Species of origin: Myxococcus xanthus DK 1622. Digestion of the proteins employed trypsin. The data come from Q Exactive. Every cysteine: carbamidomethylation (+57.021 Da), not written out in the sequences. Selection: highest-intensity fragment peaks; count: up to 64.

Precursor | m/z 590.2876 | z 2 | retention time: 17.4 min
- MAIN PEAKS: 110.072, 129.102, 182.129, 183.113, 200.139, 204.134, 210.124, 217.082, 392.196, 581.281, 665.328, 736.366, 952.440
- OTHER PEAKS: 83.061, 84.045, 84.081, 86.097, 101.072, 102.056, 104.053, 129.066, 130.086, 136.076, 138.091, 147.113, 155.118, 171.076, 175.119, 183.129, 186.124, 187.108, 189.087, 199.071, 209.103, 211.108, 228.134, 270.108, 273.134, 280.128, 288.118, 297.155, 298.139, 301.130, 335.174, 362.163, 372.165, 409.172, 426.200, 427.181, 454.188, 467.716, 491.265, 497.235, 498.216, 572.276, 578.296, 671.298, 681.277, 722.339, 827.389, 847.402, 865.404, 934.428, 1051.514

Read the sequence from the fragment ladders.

Precursor at m/z 590.2876 and 2+, hence neutral mass 1178.561 Da.

Take water plus a proton (19.018) as the start and read the y series from the C-terminus:
y1 147.113: +128.095 = K
y2 204.134: +57.021 = G
y3 335.174: +131.040 = M
y4 392.196: +57.022 = G
y5 491.265: +99.069 = V
y6 578.296: +87.031 = S
y7 665.328: +87.032 = S
y8 736.366: +71.038 = A
y9 865.404: +129.038 = E
y10 952.440: +87.036 = S
y11 1051.514: +99.074 = V
Last y -> MH+ (whole peptide): 128.05 = Q

The peptide comes out as QVSEASSVGMGK, calculated mass 1178.560 Da.

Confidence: firm
What each peak is:
- E-H2O immonium, 84.045
- K-NH3 immonium, 84.081
- a1, 101.072
- E immonium, 102.056
- M immonium, 104.053
- y1-H2O, 129.102
- y1-NH3, 130.086
- y1, 147.113
- y2-H2O, 186.124
- y2-NH3, 187.108
- int(SE-CO), 189.087
- int(SE-H2O), 199.071
- a2, 200.139
- y2, 204.134
- b2-H2O, 210.124
- b2-NH3, 211.108
- int(SE), 217.082
- b2, 228.134
- int(SEA-H2O), 270.108
- int(SEA), 288.118
- b3-H2O, 297.155
- b3-NH3, 298.139
- y3, 335.174
- y4, 392.196
- b4-H2O, 426.200
- b4-NH3, 427.181
- y10-H2O²⁺, 467.716
- y5, 491.265
- b5-H2O, 497.235
- b5-NH3, 498.216
- y6, 578.296
- p-H2O²⁺, 581.281
- y7, 665.328
- b7-H2O, 671.298
- y8, 736.366
- b9-H2O, 827.389
- y9-H2O, 847.402
- y9, 865.404
- y10-H2O, 934.428
- y10, 952.440
- y11, 1051.514